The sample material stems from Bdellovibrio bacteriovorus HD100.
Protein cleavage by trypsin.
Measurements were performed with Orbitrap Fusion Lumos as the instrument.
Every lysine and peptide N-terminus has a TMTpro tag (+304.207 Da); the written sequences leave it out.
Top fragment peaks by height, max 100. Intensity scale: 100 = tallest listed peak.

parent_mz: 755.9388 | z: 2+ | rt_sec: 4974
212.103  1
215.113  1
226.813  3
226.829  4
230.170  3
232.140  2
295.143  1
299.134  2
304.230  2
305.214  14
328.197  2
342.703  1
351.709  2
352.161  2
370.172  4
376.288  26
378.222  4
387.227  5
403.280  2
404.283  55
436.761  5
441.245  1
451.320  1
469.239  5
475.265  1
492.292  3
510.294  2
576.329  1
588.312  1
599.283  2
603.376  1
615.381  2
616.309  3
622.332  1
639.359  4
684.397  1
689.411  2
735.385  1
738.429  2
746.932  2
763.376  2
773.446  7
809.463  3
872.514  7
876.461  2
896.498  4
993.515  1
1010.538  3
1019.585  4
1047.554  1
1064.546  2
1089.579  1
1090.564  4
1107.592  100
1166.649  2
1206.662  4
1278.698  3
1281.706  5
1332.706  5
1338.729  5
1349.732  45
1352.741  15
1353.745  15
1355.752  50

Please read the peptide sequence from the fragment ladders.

The precursor sits at m/z 755.9388 with charge 2+, so the neutral mass is 1509.863 Da.

y fragments, read from the C-terminus, starting with one water and one proton (19.018):
y2 232.140: +213.122 = a gap, perhaps G + R, or N + V
y4 492.292: +260.152 = a gap, perhaps F + L/I
y5 639.359: +147.067 = F
y6 738.429: +99.070 = V
y7 809.463: +71.034 = A
y8 896.498: +87.035 = S
y9 1010.538: +114.040 = N
y10 1107.592: +97.054 = P
From the last y ion to the intact peptide (MH+): 403.28 = V with the terminal +304.21

b series, N-terminal residue first, counted from a proton (1.007):
b1 404.283: +403.276 = V with the terminal +304.21
b3 615.381: +211.098 = a gap, perhaps N + P
b5 773.446: +158.065 = a gap, perhaps A + S, or G + T
b6 872.514: +99.068 = V
b7 1019.585: +147.071 = F
b8 1166.649: +147.064 = F
From the last b ion to the whole peptide (MH+, less water): 326.21 = residues not identified by this step

The complement of y 232.140 lies 113.09 from b 1166.649: L/I

These singly charged ions give only part of the sequence: VPNSAVFFL<213.122>. L is written for L/I.

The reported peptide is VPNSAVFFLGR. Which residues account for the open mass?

GR accounts for the 213.122 gap (calc. 213.123).
Whole peptide: calculated 1509.863 Da, measured 1509.863.

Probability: 99%
Ion assignments:
212.10 internal-PN
215.11 y2-NH3
232.14 y2
295.14 internal-FF
299.13 internal-PNS
305.21 intact tag
328.20 y3-NH3
370.17 internal-PNSA
376.29 a1
404.28 b1
469.24 internal-PNSAV
475.27 y4-NH3
492.29 y4
615.38 b3
616.31 internal-PNSAVF
622.33 y5-NH3
639.36 y5
684.40 b4-H2O
738.43 y6
746.93 prec-H2O²⁺
773.45 b5
809.46 y7
872.51 b6
896.50 y8
993.52 y9-NH3
1010.54 y9
1019.59 b7
1089.58 y10-H2O
1090.56 y10-NH3
1107.59 y10
1166.65 b8